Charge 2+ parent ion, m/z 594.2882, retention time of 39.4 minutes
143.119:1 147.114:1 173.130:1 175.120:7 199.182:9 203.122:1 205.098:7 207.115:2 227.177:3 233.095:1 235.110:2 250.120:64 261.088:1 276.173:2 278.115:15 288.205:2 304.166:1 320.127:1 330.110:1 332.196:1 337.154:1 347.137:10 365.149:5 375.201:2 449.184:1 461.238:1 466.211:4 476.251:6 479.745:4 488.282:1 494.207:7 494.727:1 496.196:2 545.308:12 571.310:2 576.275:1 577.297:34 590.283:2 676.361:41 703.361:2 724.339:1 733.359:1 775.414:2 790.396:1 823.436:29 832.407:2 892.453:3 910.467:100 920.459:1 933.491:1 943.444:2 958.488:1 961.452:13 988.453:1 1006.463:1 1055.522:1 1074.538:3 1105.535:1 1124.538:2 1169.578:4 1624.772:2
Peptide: (+57.02)-GYSFVTTAER (tentative)
Interpreted peaks: 175.120: y1 | 304.166: y2 | 375.201: y3 | 476.251: y4 | 577.297: y5 | 676.361: y6 | 823.436: y7 | 910.467: y8 | 278.115: b2 | 365.149: b3 | 892.453: y8-H2O | 1055.522: y9-H2O | 347.137: b3-H2O | 494.207: b4-H2O | 250.120: a2 | 337.154: a3 | 207.115: internal-SF-CO | 235.110: internal-SF

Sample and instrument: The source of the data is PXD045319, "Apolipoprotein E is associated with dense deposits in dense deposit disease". The analysed material came from Homo sapiens. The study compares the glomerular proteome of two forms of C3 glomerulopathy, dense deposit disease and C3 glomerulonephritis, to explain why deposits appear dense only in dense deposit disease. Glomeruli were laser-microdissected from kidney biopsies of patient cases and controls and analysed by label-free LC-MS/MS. Sample conditions: material: laser-microdissected glomeruli (FFPE kidney biopsy); clinical group: dense deposit disease. Proteins were proteolysed with trypsin.